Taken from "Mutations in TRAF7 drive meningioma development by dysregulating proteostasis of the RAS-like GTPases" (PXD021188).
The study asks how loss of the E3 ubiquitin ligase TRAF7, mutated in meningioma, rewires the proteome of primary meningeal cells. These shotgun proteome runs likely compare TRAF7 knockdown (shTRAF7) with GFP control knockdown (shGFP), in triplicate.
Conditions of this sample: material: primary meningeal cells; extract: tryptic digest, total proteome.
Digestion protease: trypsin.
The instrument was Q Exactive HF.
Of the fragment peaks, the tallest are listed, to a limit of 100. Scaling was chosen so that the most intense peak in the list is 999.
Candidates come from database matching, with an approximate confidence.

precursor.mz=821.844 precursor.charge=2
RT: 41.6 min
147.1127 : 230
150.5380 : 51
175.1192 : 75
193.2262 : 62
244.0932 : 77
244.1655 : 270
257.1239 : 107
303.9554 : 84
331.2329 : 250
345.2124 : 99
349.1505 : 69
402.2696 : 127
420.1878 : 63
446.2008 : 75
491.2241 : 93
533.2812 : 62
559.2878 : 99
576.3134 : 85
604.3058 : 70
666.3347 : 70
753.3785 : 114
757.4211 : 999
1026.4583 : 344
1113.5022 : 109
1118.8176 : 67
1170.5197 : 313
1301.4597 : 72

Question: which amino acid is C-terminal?
K, lysine.

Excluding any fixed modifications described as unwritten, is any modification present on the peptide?
No.

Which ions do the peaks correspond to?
{"147.1127": "y1 +K", "244.1655": "y2 +P", "345.2124": "y3 +T", "666.3347": "y6 +GYT", "753.3785": "y7 +S", "1026.4583": "y10 +GSE", "1113.5022": "y11 +S", "1170.5197": "y12 +G", "244.0932": "b3 +GAD"}

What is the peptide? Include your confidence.
GADNDGSGSESGYTTPK
Confidence: 99%

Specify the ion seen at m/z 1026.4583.
m/z 1026.4583, ion y10, the last 10 residues (GSESGYTTPK), charge 1+.